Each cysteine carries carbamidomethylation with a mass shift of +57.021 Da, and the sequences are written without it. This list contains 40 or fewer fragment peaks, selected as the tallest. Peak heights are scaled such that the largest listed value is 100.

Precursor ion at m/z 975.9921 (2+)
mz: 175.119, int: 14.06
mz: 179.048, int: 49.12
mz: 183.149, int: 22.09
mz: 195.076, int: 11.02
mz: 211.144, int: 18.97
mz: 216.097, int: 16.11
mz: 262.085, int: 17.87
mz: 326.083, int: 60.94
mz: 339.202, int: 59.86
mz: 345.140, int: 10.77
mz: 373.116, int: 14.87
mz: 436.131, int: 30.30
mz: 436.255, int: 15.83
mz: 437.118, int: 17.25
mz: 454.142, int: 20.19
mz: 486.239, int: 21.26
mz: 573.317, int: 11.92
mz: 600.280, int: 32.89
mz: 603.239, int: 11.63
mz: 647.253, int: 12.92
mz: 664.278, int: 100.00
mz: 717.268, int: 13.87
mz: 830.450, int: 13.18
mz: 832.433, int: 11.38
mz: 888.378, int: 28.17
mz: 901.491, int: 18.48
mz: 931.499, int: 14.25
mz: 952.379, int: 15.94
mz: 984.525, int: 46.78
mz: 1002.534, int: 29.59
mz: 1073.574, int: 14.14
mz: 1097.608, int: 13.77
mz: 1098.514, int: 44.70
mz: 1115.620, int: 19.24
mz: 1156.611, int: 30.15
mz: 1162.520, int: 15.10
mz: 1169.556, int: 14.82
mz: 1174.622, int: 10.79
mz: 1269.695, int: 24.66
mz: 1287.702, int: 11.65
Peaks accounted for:
- 179.048: y1
- 183.149: int. PL-CO
- 211.144: int. PL
- 262.085: y2-CH4SO
- 326.083: y2
- 339.202: int. PLQ
- 436.131: y3-H2O
- 436.255: int. PPLQ
- 437.118: y3-NH3
- 454.142: y3
- 486.239: int. PLQM[Oxidation]
- 573.317: int. PPLQH
- 600.280: y5-CH4SO
- 647.253: y5-NH3
- 664.278: y5
- 832.433: b8
- 931.499: b9
- 984.525: b10-H2O
- 1002.534: b10
- 1073.574: b11
- 1156.611: b12-H2O
- 1174.622: b12
- 1269.695: b13-H2O
- 1287.702: b13
Matches:
1) TAPPLQHSVAATIPLQM[Oxidation]C, 0.99
Modified residues: oxidation on M17 | Elemental formula: C84H139N23O26S2 | Mass error: -0.3 ppm | Explained intensity: 71% | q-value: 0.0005 | Observed mass: 1949.970 Da | Order not shown by the fragments: T1-S8, P14-L15

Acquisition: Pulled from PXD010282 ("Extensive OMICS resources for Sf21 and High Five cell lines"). The study covers Spodoptera frugiperda and Trichoplusia ni. Conditions of this sample: strain: Sf21; material: cells; extract: tryptic peptides, high pH reversed-phase prefractionated; method: MaxQuant Andromeda peak list, HCD FTMS. The protease here was trypsin. Fragment m/z values are singly charged equivalents where a charge could be assigned, and as recorded otherwise.